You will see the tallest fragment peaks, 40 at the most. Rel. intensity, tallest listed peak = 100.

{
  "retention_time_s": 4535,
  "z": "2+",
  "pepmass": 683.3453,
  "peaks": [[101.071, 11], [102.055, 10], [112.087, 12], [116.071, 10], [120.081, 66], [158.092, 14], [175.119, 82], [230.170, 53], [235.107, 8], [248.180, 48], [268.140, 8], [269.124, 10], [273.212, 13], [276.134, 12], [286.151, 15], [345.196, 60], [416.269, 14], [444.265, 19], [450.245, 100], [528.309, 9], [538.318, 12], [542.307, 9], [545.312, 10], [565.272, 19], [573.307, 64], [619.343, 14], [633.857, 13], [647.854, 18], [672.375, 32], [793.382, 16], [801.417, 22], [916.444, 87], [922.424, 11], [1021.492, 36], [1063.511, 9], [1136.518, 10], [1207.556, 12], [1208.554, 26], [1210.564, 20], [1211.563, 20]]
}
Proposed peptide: (tmt)-DVEVEDFQR
Match confidence: 99%
Elemental formula: C56[13C]4H93N14[15N]O21
Calculated monoisotopic mass: 1364.6775 Da
Matched intensity: 75%
Cleavages seen: 8 of 8
Species: Mus musculus
Measured neutral mass: 1364.676 Da
Ion assignments: imm(Q) at 101.071, imm(E) at 102.055, imm(R-NH3) at 112.087, imm(F) at 120.081, y1-NH3 at 158.092, y1 at 175.119, intact tag at 230.170, FQ internal at 276.134, y2-NH3 at 286.151, b1 at 345.196, a2 at 416.269, b2 at 444.265, y3 at 450.245, a3 at 545.312, y4 at 565.272, b3 at 573.307, b4 at 672.375, y6 at 793.382, b5 at 801.417, b6 at 916.444, y7 at 922.424, y8 at 1021.492, b7 at 1063.511

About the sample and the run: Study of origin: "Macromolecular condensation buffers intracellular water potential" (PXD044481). The sample derives from Mus musculus. Conditions of this sample: material: primary lung fibroblasts; tmt channels: control, hypoosmotic, hyperosmotic, low temperature, high temperature (duplicates) mixed in one run. Proteins were subjected to digestion with trypsin. The mass spectrometer used was Q Exactive, with HCD as the fragmentation method.